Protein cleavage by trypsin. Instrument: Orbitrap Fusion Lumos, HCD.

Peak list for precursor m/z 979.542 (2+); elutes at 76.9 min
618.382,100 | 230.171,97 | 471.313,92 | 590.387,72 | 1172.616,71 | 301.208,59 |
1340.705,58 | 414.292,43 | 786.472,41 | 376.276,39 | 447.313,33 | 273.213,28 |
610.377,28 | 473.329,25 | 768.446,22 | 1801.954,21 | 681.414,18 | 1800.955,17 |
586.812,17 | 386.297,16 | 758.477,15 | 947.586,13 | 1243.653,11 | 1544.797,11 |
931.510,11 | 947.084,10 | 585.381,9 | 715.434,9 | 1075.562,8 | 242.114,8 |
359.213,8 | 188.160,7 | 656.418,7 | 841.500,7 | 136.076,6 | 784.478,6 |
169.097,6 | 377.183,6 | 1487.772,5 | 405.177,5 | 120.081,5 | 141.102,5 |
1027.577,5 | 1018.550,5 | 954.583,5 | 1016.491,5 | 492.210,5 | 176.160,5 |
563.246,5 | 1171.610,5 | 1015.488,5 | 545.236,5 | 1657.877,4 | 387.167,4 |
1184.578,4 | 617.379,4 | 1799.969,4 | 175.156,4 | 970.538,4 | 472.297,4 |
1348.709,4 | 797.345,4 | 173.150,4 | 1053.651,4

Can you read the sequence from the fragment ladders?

Charge 2+ and m/z 979.542 put the neutral mass of the precursor at 1957.069 Da.

y series from the C-terminal end, starting value H2O + H+ (19.018):
y1 376.276: +357.258 = K(+229.16)
y2 447.313: +71.037 = A
y3 610.377: +163.064 = Y
y4 681.414: +71.037 = A
y5 768.446: +87.032 = S
y6 931.510: +163.064 = Y
y7 1018.550: +87.040 = S
y8 1075.562: +57.012 = G
y9 1172.616: +97.054 = P
y10 1243.653: +71.037 = A
y11 1340.705: +97.052 = P
y12 1487.772: +147.067 = F
y13 1544.797: +57.025 = G
y14 1657.877: +113.080 = L/I
Mass difference, last y ion to MH+: 300.20 = A with the terminal +229.16

We read the b series from the N-terminus, starting from a proton (1.007):
b1 301.208: +300.201 = A with the terminal +229.16
b2 414.292: +113.084 = L/I
b3 471.313: +57.021 = G
b4 618.382: +147.069 = F
b5 715.434: +97.052 = P
b6 786.472: +71.038 = A
b? 1027.577: +241.105 = unidentified residues
b? 1348.709: +321.132 = unidentified residues
Going from the last b ion to the whole peptide (MH+ minus water): 591.36 = unidentified residues

With a calculated mass of 1957.071 Da, (tmt)-ALGFPAPGSYSAYAK(tmt) is the matched peptide. The steps do not tell L from I, so the letters chosen there are not shown by the ladders.

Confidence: 0.99
Interpreted peaks: 376.276 y1 +K(tmt); 447.313 y2 +A; 610.377 y3 +Y; 681.414 y4 +A; 768.446 y5 +S; 931.510 y6 +Y; 1018.550 y7 +S; 1075.562 y8 +G; 1172.616 y9 +P; 586.812 y9++; 1243.653 y10 +A; 1340.705 y11 +P; 1487.772 y12 +F; 1544.797 y13 +G; 1657.877 y14 +L; 301.208 b1 +(tmt)-A; 414.292 b2 +L; 471.313 b3 +G; 618.382 b4 +F; 715.434 b5 +P; 786.472 b6 +A; 1027.577 b9 +PGS; 1348.709 b12 +YSA; 273.213 a1; 386.297 a2; 590.387 a4; 758.477 a6; 970.538 precursor-H2O++; 141.102 PA-CO internal; 169.097 PA internal; 242.114 PGS internal; 405.177 PGSY internal; 492.210 PGSYS internal; 563.246 PGSYSA internal; 120.081 imm. F; 136.076 imm. Y; 230.171 cleaved tag